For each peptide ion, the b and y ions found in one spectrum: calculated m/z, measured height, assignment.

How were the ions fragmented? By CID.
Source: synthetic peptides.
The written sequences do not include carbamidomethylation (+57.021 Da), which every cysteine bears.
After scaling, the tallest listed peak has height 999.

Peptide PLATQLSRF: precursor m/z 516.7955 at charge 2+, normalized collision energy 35
166.09 11 y1
211.14 305 b2
282.18 200 b3
322.19 81 y2
325.68 4 y5++
376.21 7 y6++
383.23 74 b4
409.22 256 y3
411.73 10 y7++
434.26 714 b8++
468.27 13 y8++
511.29 2 b5
522.30 225 y4
624.37 86 b6
650.36 254 y5
711.40 23 b7
751.41 439 y6
822.45 999 y7
867.50 13 b8
935.53 124 y8

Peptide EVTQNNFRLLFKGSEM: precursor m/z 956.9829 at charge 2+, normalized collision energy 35
279.10 11 y2
330.17 25 b3
366.13 29 y3
423.15 28 y4
495.24 23 b8++
551.25 212 y5
551.79 72 b9++
572.27 38 b5
608.33 49 b10++
614.33 23 y10++
671.35 32 y11++
686.31 43 b6
698.32 334 y6
728.37 81 y12++
745.91 62 b12++
774.42 283 b13++
792.40 416 y13++
811.40 125 y7
817.94 146 b14++
833.38 35 b7
842.93 191 y14++
882.46 440 b15++
892.46 563 y15++
924.49 999 y8
989.48 104 b8
1080.59 117 y9
1102.56 123 b9
1215.65 507 b10
1227.66 73 y10
1341.70 52 y11
1362.72 493 b11
1455.74 57 y12
1490.81 98 b12
1547.83 14 b13
1583.80 26 y13
1684.85 16 y14

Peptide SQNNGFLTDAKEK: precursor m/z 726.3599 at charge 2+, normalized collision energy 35
216.10 177 b2
276.16 210 y2
330.14 58 b3
346.18 298 y6++
404.25 227 y3
444.18 202 b4
475.29 786 y4
476.26 280 y8++
501.21 240 b5
588.79 68 b11++
590.31 505 y5
618.81 529 y11++
648.27 178 b6
691.36 999 y6
761.36 88 b7
804.45 692 y7
862.41 140 b8
951.51 299 y8
977.43 263 b9
1008.54 535 y9
1048.47 75 b10
1122.58 231 y10
1176.56 143 b11
1236.62 334 y11
1305.61 342 b12

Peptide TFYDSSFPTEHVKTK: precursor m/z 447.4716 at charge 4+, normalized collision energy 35
147.11 12 y1
159.11 4 y4+++
204.80 1 y5+++
238.17 6 y4++
247.81 3 y6+++
248.16 3 y2
249.12 31 b2
306.70 7 y5++
313.85 264 y8+++
362.87 96 y9+++
376.26 11 y3
391.88 86 y10+++
412.19 9 b3
421.74 40 y7++
459.23 37 y12+++
470.27 999 y8++
475.32 5 y4
513.59 176 y13+++
513.91 176 b13+++
527.21 23 b4
543.80 170 y9++
562.61 7 y14+++
587.32 15 y10++
612.38 4 y5
614.25 43 b5
630.83 12 y11++
656.78 4 b11++
688.35 2 y12++
701.28 105 b6
741.43 2 y6
770.36 1 b13++
842.47 1 y7
848.35 18 b7

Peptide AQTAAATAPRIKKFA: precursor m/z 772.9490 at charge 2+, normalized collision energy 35
237.12 28 y2
301.15 83 b3
365.22 197 y3
372.19 75 b4
430.28 17 y7++
443.22 91 b5
465.80 60 y8++
470.25 48 b10++
493.31 69 y4
514.26 149 b6
516.32 30 y9++
587.36 200 y11++
590.84 20 b12++
606.40 41 y5
615.31 152 b7
622.88 159 y12++
654.89 999 b13++
673.40 402 y13++
686.35 123 b8
728.43 794 b14++
737.43 545 y14++
762.50 29 y6
783.40 5 b9
859.55 790 y7
930.59 496 y8
939.50 34 b10
1031.64 728 y9
1052.58 100 b11
1102.67 514 y10
1173.71 326 y11
1180.68 452 b12
1244.75 109 y12
1308.77 12 b13
1345.80 185 y13

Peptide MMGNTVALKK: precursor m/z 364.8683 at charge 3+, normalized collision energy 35
138.11 1 y2++
147.11 14 y1
194.65 3 y3++
230.17 41 y4++
263.09 72 b2
275.21 11 y2
279.70 22 y5++
320.11 5 b3
330.23 9 y6++
387.25 60 y7++
388.29 42 y3
415.76 668 y8++
434.15 9 b4
459.33 404 y4
473.75 17 b9++
481.28 999 y9++
535.20 125 b5
558.40 16 y5
634.27 9 b6
659.45 7 y6
705.31 1 b7
773.49 4 y7
818.39 1 b8
830.51 3 y8

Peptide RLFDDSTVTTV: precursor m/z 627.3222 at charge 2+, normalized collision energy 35
219.13 193 y2
270.19 6 b2
320.18 348 y3
324.16 1 b5++
417.26 17 b3
418.20 2 b7++
419.25 27 y4
467.74 56 b8++
518.26 153 b9++
520.30 27 y5
532.29 42 b4
568.78 180 b10++
607.33 13 y6
647.31 24 b5
722.36 12 y7
734.35 42 b6
835.39 88 b7
837.38 14 y8
934.46 999 b8
984.45 8 y9
1035.51 529 b9
1136.56 60 b10

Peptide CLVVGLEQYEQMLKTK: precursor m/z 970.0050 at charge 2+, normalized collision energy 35
274.12 22 b2
373.19 366 b3
376.26 49 y3
472.26 120 b4
489.34 91 y4
529.28 47 b5
620.38 90 y5
642.36 84 b6
649.33 27 y10++
705.87 64 y11++
734.38 188 y12++
748.44 175 y6
771.41 103 b7
783.91 474 y13++
833.45 449 y14++
846.43 70 b14++
877.48 210 y7
889.99 59 y15++
896.95 171 b15++
899.47 82 b8
1040.54 199 y8
1062.53 81 b9
1168.60 324 y9
1191.57 148 b10
1297.65 625 y10
1319.63 92 b11
1410.73 227 y11
1450.67 114 b12
1467.75 999 y12
1563.75 142 b13
1566.82 460 y13
1665.89 105 y14
1691.85 50 b14
1792.90 45 b15